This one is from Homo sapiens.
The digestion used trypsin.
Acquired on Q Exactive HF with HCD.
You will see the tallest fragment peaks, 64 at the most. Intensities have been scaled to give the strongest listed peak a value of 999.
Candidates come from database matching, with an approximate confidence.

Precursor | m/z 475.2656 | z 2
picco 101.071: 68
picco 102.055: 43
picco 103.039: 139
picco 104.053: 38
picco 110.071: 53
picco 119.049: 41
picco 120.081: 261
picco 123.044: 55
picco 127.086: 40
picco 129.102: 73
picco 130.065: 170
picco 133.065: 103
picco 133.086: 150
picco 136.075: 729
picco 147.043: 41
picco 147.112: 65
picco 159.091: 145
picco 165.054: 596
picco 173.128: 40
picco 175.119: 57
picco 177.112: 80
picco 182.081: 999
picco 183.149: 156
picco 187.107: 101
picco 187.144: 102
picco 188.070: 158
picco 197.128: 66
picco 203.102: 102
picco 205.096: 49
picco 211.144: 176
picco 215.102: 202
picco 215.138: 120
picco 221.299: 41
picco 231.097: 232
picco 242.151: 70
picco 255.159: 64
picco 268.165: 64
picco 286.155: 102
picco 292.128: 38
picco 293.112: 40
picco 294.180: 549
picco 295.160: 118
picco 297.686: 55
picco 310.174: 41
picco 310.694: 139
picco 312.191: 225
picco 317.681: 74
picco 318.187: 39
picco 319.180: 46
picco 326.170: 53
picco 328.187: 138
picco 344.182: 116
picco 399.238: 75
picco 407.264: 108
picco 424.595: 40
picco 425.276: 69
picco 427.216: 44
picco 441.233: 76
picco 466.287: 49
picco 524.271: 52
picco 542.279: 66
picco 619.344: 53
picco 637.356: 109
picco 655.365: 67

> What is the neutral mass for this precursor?
948.517 Da, where the mass equals 2 times (m/z − 1.00728).

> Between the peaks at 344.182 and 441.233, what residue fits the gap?
The gap equals 97.051 and corresponds to proline (P), which has a residue mass of 97.053.

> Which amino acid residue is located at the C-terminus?
Tyrosine (Y).

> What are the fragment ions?
y1 182.081 | b2 231.097 | b3 344.182 | b4 441.233 | b6 655.365 | b3-H2O 326.170 | b6-H2O 637.356 | a2 203.102 | internal PLT-H2O 294.180 | internal PLT 312.191 | internal LPLT 425.276 | immonium E 102.055 | immonium Y 136.075

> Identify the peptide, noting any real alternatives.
{"TELPLTLY": 0.98}

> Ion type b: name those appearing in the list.
b2, b3, b4 and b6.

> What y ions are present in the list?
y1.

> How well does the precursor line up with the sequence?
Calculated m/z 475.2657 implies an error of -0.2 ppm.